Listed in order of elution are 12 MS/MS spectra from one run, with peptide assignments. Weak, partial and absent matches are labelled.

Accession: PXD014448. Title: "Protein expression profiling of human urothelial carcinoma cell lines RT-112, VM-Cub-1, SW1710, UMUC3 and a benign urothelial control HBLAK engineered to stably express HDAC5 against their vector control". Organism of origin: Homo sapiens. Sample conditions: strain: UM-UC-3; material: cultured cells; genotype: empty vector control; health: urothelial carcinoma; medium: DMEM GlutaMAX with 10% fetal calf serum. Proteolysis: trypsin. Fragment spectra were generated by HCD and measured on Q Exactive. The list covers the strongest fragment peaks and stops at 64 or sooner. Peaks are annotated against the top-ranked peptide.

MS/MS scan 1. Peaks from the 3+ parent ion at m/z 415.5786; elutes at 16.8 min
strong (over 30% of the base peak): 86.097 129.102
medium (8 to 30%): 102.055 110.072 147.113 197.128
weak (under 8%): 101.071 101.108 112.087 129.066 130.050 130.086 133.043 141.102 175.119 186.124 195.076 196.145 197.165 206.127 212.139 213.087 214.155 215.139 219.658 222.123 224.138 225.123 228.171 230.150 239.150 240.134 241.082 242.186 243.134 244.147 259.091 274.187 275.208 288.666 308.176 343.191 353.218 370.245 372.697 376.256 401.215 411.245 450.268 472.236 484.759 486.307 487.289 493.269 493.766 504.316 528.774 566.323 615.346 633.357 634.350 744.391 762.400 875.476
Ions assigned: 129.102 (b2++); 86.097 (immonium L/I); 102.055 (immonium E); 147.113 (y1); 130.086 (y1-NH3); 101.071 (immonium Q); 230.150 (int. KT); 493.269 (b9++); 242.186 (y2-H2O); 372.697 (b6++); 744.391 (b6); 308.176 (b5++); 241.082 (int. EE-H2O); 212.139 (int. KT-H2O); 484.759 (b9-NH3++); 101.108 (a1); 615.346 (b5); 486.307 (b4); 259.091 (int. EE)
Best match: KKTQEEVAALK
Certainty: 0.75
Not ruled out: something else - 0.25

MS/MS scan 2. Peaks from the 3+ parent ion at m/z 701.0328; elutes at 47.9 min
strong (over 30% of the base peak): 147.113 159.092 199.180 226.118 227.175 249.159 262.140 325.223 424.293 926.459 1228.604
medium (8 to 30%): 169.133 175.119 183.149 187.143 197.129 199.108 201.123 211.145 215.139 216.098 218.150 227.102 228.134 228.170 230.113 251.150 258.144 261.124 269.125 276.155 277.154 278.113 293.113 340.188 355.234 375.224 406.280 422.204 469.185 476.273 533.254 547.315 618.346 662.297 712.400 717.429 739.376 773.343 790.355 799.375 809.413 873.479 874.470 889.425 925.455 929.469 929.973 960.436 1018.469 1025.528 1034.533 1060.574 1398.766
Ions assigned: 1228.604 (y11); 147.113 (y1); 325.223 (int. PVK); 424.293 (int. PVKV); 662.297 (y6); 218.150 (y2); 533.254 (y5); 889.425 (y8); 790.355 (y7); 201.123 (y2-NH3); 269.125 (b4-H2O); 340.188 (int. PLE); 1018.469 (y9); 216.098 (int. ASG); 873.479 (b9); 230.113 (b3)
Best match: AASGYPVKVPLEVQEADEAK
Certainty: 0.90
Theoretical neutral mass: 2100.0739 Da
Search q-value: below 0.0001
Another precursor seems to contribute: LIQPDHPQISQQVAASLEK, 3+, precursor 701.38. Ions: 227.175 (b2); 276.155 (y2); 355.234 (b3); 476.273 (y4); 618.346 (y6); 1398.766 (y13)

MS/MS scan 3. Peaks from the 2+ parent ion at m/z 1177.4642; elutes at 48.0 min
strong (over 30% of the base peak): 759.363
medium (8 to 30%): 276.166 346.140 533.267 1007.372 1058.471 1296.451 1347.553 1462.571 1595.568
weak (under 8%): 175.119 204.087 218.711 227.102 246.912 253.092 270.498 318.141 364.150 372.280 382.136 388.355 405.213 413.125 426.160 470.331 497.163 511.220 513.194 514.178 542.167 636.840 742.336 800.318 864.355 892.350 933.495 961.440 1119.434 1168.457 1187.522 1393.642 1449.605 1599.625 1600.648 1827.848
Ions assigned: 759.363 (y6); 1058.471 (y9); 1595.568 (b13); 1347.553 (y11); 346.140 (b3-H2O); 276.166 (y2); 1007.372 (b8); 1462.571 (y12); 533.267 (y4); 1296.451 (b10); 364.150 (b3); 175.119 (y1); 1599.625 (y13); 800.318 (y13++); 961.440 (y8); 1168.457 (prec-H2O++); 1187.522 (y10); 542.167 (int. EHDC[+57.0215]); 382.136 (int. DEH); 742.336 (y6-NH3); 892.350 (b7); 253.092 (int. HD); 413.125 (int. HDC[+57.0215]); 405.213 (y3); 864.355 (a7); 497.163 (int. DEHD); 227.102 (int. EP); 511.220 (b4)
Best match: [+42.0106]-ASYFDEHDC[+57.0215]EPSDPEQETR
Certainty: 0.99
Theoretical neutral mass: 2352.9077 Da
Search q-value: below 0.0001

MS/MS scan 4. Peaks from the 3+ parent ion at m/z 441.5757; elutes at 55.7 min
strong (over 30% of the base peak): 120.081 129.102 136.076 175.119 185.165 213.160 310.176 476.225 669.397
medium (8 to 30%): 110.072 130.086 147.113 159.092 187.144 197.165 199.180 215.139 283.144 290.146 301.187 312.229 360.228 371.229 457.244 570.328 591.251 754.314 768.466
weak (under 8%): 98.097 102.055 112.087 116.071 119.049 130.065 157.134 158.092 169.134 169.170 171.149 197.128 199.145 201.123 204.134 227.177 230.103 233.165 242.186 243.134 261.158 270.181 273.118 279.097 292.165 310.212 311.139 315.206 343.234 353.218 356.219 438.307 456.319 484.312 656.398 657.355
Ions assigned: 136.076 (immonium Y); 175.119 (y1); 476.225 (y3); 591.251 (y4); 159.092 (immonium W); 754.314 (y5); 290.146 (y2); 242.186 (b2); 456.319 (b4); 273.118 (y2-NH3); 158.092 (y1-NH3); 230.103 (y3-NH3++); 438.307 (b4-H2O); 112.087 (immonium R-NH3); 343.234 (int. KLT); 169.134 (b3-H2O++)
Best match: IKLTIYDWDR
Certainty: 0.99
Theoretical neutral mass: 1321.7030 Da
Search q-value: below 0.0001

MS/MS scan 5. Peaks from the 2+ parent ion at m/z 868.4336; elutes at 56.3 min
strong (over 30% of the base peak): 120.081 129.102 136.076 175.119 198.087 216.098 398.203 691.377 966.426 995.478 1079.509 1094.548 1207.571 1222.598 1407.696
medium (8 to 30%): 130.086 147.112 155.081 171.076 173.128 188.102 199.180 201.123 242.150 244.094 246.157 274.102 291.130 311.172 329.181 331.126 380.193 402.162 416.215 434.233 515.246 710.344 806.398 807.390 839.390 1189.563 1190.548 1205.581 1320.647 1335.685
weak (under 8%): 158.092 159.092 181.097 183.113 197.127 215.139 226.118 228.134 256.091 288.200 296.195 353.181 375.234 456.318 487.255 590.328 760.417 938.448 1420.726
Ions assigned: 216.098 (b2); 175.119 (y1); 966.426 (y8); 1207.571 (y10); 398.203 (b4-H2O); 1407.696 (y12); 1079.509 (y9); 691.377 (y6); 198.087 (b2-H2O); 329.181 (b3); 1190.548 (y10-NH3); 311.172 (b3-H2O); 188.102 (a2); 1320.647 (y11); 201.123 (int. LS); 806.398 (y7); 242.150 (int. IQ); 173.128 (int. LS-CO); 1189.563 (y10-H2O); 416.215 (b4); 590.328 (y5); 197.127 (int. TL-H2O); 158.092 (y1-NH3); 375.234 (y3); 183.113 (int. LS-H2O); 288.200 (y2); 215.139 (int. TL)
Best match: NTLSIQLC[+57.0215]DTSQSLR
Certainty: 0.99
Theoretical neutral mass: 1734.8570 Da
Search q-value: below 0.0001

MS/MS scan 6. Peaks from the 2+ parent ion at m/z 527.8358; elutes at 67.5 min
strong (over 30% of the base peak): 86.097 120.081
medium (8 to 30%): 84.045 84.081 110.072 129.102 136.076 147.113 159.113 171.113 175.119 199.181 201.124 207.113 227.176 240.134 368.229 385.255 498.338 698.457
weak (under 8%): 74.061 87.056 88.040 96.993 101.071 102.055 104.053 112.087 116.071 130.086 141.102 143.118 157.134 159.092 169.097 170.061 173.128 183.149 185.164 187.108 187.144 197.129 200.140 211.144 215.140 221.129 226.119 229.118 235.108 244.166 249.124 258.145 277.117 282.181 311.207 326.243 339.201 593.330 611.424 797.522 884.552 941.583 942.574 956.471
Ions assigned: 86.097 (immonium L/I); 698.457 (y6); 175.119 (y1); 171.113 (b2); 159.113 (int. SV-CO); 385.255 (y3); 227.176 (int. LI); 240.134 (b3-H2O); 201.124 (int. SL); 368.229 (y3-NH3); 498.338 (y4); 199.181 (int. LI-CO); 173.128 (int. SL-CO); 258.145 (b3); 187.108 (int. SV); 611.424 (y5); 941.583 (y9); 143.118 (a2); 797.522 (y7); 211.144 (int. IP); 169.097 (int. SV-H2O); 884.552 (y8); 183.149 (int. IP-CO); 112.087 (immonium R-NH3); 339.201 (b4-H2O)
Best match: LGSVSLIPLR
Certainty: 0.99
Theoretical neutral mass: 1053.6546 Da
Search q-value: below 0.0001

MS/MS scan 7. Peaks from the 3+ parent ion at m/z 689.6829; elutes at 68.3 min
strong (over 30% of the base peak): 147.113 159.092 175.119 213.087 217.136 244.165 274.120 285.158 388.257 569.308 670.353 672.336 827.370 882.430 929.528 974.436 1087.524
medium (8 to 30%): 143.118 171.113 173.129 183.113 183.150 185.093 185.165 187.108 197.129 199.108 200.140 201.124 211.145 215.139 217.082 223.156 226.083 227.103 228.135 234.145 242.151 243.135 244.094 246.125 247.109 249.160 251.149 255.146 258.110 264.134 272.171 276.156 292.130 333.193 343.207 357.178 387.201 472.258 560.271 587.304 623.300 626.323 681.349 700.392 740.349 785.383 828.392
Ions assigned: 569.308 (y5); 175.119 (y1); 670.353 (y6); 882.430 (y8); 285.158 (y5++); 343.207 (y3); 227.103 (b2-NH3); 272.171 (y2); 785.383 (y7); 587.304 (b5); 700.392 (b6); 472.258 (y4); 255.146 (y2-NH3)
Best match: DKLTELLEENPDTPEAPR
Certainty: 0.99
Theoretical neutral mass: 2066.0168 Da
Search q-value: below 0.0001

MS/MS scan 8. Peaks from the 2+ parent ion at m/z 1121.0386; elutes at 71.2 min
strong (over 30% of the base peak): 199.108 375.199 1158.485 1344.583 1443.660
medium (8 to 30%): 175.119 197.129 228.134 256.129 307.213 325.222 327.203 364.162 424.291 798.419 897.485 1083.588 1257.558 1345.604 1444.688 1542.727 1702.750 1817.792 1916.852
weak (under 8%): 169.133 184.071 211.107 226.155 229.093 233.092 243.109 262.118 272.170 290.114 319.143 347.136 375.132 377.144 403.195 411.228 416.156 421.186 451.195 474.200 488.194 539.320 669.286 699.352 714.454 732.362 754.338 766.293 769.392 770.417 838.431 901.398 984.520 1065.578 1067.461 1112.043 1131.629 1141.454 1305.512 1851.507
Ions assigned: 1158.485 (y9); 1344.583 (y11); 1443.660 (y12); 375.199 (y3); 325.222 (b3); 1702.750 (y14); 1817.792 (y15); 175.119 (y1); 307.213 (b3-H2O); 424.291 (b4); 1083.588 (b10); 1542.727 (y13); 197.129 (int. PV); 1916.852 (y16); 1257.558 (y10); 897.485 (b8); 798.419 (b7); 539.320 (b5); 226.155 (b2); 984.520 (b9); 169.133 (int. PV-CO); 1141.454 (y9-NH3); 375.132 (int. VDC[+57.0215]); 1065.578 (b10-H2O); 474.200 (int. VVDC[+57.0215]); 1112.043 (prec-H2O++); 754.338 (y6); 699.352 (b6); 901.398 (y7)
Best match: KPVVDC[+57.0215]VVSVPC[+57.0215]FYTDAER
Certainty: 0.99
Theoretical neutral mass: 2240.0606 Da
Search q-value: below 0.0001

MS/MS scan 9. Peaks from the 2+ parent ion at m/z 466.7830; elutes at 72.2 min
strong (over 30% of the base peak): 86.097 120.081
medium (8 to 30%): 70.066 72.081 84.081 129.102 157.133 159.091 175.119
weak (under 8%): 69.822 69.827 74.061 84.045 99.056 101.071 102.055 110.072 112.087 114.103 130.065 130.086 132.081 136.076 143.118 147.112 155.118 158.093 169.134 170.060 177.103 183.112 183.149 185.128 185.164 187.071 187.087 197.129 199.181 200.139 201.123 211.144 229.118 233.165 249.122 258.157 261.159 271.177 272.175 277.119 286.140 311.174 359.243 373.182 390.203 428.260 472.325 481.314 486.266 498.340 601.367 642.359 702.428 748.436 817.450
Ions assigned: 86.097 (immonium L/I); 120.081 (immonium F); 157.133 (a2); 175.119 (y1); 748.436 (y6); 472.325 (y4); 601.367 (y5); 233.165 (int. LF-CO); 185.128 (b2); 84.045 (immonium E-H2O); 249.122 (int. FE-CO); 359.243 (y3); 277.119 (int. FE); 112.087 (immonium R-NH3); 102.055 (immonium E); 158.093 (y1-NH3); 271.177 (y2-NH3); 261.159 (int. LF); 390.203 (int. LFE)
Best match: ALFEIALR
Certainty: 0.99
Theoretical neutral mass: 931.5491 Da
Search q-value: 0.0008

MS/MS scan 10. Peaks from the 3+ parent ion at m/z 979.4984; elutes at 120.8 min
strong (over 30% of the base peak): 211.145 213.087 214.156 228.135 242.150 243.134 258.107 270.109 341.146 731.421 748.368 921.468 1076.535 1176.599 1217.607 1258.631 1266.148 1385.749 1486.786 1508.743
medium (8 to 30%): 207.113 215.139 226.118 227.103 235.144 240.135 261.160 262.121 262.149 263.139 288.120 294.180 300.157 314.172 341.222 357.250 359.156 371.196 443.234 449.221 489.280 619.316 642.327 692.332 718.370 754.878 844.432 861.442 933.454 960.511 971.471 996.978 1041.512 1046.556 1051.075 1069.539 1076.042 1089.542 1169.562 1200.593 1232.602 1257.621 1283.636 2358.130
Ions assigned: 228.135 (b2); 1508.743 (y14); 754.878 (y14++); 1169.562 (y11); 489.280 (y4); 1041.512 (y10); 341.222 (b3); 996.978 (y18++)
Best match: VQLLDYVISSFYPEIQAAHASDSVQR
Certainty: 0.90
Theoretical neutral mass: 2935.4716 Da
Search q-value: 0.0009

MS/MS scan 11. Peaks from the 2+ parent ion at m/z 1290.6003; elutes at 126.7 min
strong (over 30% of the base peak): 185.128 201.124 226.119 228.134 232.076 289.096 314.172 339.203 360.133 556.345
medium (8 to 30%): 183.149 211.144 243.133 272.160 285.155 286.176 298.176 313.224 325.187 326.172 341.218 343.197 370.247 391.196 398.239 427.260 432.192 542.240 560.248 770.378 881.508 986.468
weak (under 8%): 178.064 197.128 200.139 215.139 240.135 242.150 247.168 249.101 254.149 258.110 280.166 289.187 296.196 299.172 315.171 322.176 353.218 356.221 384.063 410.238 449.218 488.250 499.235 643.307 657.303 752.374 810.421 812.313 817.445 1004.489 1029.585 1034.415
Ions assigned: 228.134 (int. LGG); 201.124 (b2); 339.203 (int. QPI); 360.133 (int. AC[+57.0215]Q); 560.248 (b5); 325.187 (y4-H2O); 272.160 (b3); 341.218 (int. LGGL); 770.378 (b7); 285.155 (int. GGLG); 432.192 (b4); 542.240 (b5-H2O); 343.197 (y4); 286.176 (y3); 298.176 (int. PIS); 986.468 (b9-H2O); 657.303 (b6); 280.166 (int. PIS-H2O); 752.374 (b7-H2O); 499.235 (int. C[+57.0215]QPI); 254.149 (b3-H2O); 1004.489 (b9); 258.110 (int. GAE)
Best match: SLAC[+57.0215]QPISFSGFGAEDDDLGGLGLGP
Certainty: 0.90
Theoretical neutral mass: 2579.1850 Da
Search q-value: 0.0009

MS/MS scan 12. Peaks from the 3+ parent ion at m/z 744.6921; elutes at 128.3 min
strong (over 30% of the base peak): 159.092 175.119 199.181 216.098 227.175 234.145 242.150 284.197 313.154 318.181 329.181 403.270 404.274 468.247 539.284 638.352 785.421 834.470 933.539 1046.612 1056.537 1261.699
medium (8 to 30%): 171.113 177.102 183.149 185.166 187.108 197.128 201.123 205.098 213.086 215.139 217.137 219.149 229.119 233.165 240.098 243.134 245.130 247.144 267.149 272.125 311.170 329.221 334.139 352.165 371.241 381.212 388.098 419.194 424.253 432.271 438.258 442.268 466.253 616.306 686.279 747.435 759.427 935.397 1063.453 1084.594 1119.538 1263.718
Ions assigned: 785.421 (y7); 539.284 (y5); 1056.537 (y10); 318.181 (int. FVA); 638.352 (y6); 468.247 (y4); 159.092 (immonium W); 234.145 (y2); 187.108 (b2); 686.279 (b6-H2O); 381.212 (y3); 272.125 (int. GDV); 419.194 (int. GDVF); 311.170 (y6-NH3++)
Best match: VSEWDSVEMIGDVFVASFSK
Certainty: 0.90
Theoretical neutral mass: 2231.0456 Da
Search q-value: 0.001